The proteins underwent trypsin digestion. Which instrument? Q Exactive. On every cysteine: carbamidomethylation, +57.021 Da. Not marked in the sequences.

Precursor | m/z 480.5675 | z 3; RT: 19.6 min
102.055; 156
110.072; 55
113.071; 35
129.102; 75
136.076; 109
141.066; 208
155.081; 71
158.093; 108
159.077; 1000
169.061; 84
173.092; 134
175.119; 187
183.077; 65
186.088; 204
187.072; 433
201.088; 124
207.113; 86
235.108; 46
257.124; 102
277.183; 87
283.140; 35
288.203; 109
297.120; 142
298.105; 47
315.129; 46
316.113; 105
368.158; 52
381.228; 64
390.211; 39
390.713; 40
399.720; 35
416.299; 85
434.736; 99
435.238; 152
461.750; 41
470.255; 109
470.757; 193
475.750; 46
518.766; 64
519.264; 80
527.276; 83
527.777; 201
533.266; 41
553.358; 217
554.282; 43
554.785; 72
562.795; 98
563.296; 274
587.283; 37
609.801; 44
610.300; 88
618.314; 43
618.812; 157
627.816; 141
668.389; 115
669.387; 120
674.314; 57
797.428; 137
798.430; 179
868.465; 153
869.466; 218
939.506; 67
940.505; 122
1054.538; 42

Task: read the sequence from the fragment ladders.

The precursor, m/z 480.5675 with charge state 3+, has neutral mass 1438.681 Da.

y ladder from the C-terminus, baseline water + proton = 19.018:
y1 175.119: +156.101 = R
y2 288.203: +113.084 = L/I
y3 416.299: +128.096 = K
y4 553.358: +137.059 = H
y5 668.389: +115.031 = D
y6 797.428: +129.039 = E
y7 868.465: +71.037 = A
y8 939.506: +71.041 = A
What is left from the last y ion to MH+: 500.18 = a gap, not read here

b series from the N-terminal end, starting value H+ (1.007):
b? 187.072: +186.065 = possibly W, or A + D, or E + G (order not shown)
b? 316.113: +129.041 = E

Given the precursor mass, the b ion at 316.113 and the y ion at 939.506 break bonds that are 185.08 apart: possibly A + N, or G + Q (order not shown)

Reading, N- to C-terminus: [186.065 Da]E[185.08 Da]AAEDHKLR (unresolved stretches are given as masses). Leu and Ile weigh the same, so both are written L.

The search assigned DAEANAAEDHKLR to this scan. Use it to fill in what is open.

DA accounts for the 186.065 gap (calc. 186.064).
AN accounts for the 185.08 gap (calc. 185.080).
Whole peptide: calculated 1438.680 Da, measured 1438.681.

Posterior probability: 0.99
What each peak is: 102.055 [imm(E)]; 110.072 [imm(H)]; 158.093 [y1-NH3]; 159.077 [a2]; 169.061 [b2-H2O]; 173.092 [internal AE-CO]; 175.119 [y1]; 183.077 [internal AE-H2O]; 186.088 [internal AN]; 187.072 [b2]; 201.088 [internal AE]; 257.124 [internal ANA]; 277.183 [y4²⁺]; 288.203 [y2]; 297.120 [internal EAN-H2O]; 298.105 [b3-H2O]; 315.129 [internal EAN]; 316.113 [b3]; 390.211 [y6-H2O²⁺]; 390.713 [y6-H2O²⁺ iso1]; 416.299 [y3]; 434.736 [y7²⁺]; 470.255 [y8²⁺]; 518.766 [y9-NH3²⁺]; 519.264 [y9-NH3²⁺ iso1]; 527.276 [y9²⁺]; 553.358 [y4]; 554.282 [y10-NH3²⁺]; 562.795 [y10²⁺]; 618.314 [y11-H2O²⁺]; 668.389 [y5]; 797.428 [y6]; 868.465 [y7]; 939.506 [y8]